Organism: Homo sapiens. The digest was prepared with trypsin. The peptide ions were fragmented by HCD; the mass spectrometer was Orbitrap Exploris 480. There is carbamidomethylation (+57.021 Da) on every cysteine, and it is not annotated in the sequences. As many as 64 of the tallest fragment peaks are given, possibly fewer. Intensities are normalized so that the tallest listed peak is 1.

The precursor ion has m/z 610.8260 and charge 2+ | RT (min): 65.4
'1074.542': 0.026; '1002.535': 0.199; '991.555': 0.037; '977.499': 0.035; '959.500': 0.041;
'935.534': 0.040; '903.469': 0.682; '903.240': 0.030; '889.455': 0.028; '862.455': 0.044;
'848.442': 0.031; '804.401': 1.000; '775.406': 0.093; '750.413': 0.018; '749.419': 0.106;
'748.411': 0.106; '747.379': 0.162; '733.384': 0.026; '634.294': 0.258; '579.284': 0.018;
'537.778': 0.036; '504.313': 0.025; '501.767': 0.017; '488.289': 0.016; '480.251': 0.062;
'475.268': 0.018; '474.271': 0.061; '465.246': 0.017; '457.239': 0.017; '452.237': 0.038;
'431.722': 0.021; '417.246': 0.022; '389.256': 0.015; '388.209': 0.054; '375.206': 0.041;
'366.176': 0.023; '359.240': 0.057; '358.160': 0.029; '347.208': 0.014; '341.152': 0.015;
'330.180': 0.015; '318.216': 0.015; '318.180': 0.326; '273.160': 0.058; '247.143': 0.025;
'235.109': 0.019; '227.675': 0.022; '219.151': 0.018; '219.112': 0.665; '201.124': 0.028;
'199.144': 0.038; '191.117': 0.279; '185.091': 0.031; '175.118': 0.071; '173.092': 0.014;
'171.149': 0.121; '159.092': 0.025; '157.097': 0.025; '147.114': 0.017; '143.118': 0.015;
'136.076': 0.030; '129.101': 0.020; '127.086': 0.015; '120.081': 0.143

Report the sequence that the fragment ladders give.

Precursor (2+) at m/z 610.8260: neutral mass 1219.637 Da.

y ions in order from the C-terminus, measured from water plus a proton (19.018):
y1 175.118: +156.100 = R
y3 359.240: +184.122 = maybe A + L/I; order not shown
y5 634.294: +275.054 = maybe C(+57.02) + D; order not shown
y7 804.401: +170.107 = maybe A + V, or G + L/I; order not shown
y8 903.469: +99.068 = V
y9 1002.535: +99.066 = V
MH+ minus the last y ion: 218.11 = maybe A + F; order not shown

The b ladder begins at 1.007 (a proton) and is read from the N-terminus:
b2 219.112: +218.105 = maybe A + F; order not shown
b3 318.180: +99.068 = V
b4 417.246: +99.066 = V
b5 474.271: +57.025 = G
b7 747.379: +273.108 = maybe C(+57.02) + L/I, or S + W; order not shown

Between the cleavages of b 474.271 and y 634.294, by the precursor mass: 113.09 = L/I
Between the cleavages of b 747.379 and y 634.294, by the precursor mass: 160.02 = C(+57.02)
Between the cleavages of b 747.379 and y 359.240, by the precursor mass: 115.03 = D

Together the steps give <218.105>VVGLCD<184.122>R, with each open stretch written as its mass. L = Leu or Ile.

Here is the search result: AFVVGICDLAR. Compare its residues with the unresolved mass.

218.105: AF, 218.106 by calculation
184.122: LA, 184.121 by calculation
Peptide mass: 1219.638 Da (calculated).

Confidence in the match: 0.99
Peak labels:
- immonium F, 120.081
- internal VG-28, 129.101
- internal VG, 157.097
- internal VV-28, 171.149
- y1, 175.118
- a2, 191.117
- internal VV, 199.144
- b2, 219.112
- internal FV, 247.143
- b3, 318.180
- y3, 359.240
- a4, 389.256
- b4, 417.246
- y8^2, 452.237
- y4-17, 457.239
- b5, 474.271
- y9^2, 501.767
- y5, 634.294
- b7, 747.379
- y7, 804.401
- y8, 903.469
- y9, 1002.535